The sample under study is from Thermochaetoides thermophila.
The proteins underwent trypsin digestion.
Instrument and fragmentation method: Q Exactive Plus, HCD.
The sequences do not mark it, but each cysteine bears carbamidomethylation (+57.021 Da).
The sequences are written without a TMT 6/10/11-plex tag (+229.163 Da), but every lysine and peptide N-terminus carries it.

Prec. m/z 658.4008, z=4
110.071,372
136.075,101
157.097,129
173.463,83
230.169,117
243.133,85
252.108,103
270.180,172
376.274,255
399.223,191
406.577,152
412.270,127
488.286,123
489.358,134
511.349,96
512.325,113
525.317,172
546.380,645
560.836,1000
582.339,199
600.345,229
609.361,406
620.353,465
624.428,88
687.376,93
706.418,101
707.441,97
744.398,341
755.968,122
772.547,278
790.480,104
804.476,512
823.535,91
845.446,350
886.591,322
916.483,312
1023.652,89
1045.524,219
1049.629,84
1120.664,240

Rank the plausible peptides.
RPLVQPEAPPPPVHNLLGLK
Est. probability: 99%

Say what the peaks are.
imm H at 110.071 | tag ion at 230.169 | HN internal at 252.108 | y1+ at 376.274 | b5++ at 412.270 | PPPPV internal at 488.286 | y2+ at 489.358 | y7++ at 512.325 | b7++ at 525.317 | y3+ at 546.380 | b8++ at 560.836 | b14+++ at 582.339 | b9++ at 609.361 | b15+++ at 620.353 | b11++ at 706.418 | y11++ at 707.441 | y12++ at 755.968 | y5+ at 772.547 | b13++ at 804.476 | b5+ at 823.535 | y6+ at 886.591 | y7+ at 1023.652 | b7+ at 1049.629 | b8+ at 1120.664

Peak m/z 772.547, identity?
The identity of the m/z 772.547 peak is y5+: the last 5 residues (LLGLK), charge 1+.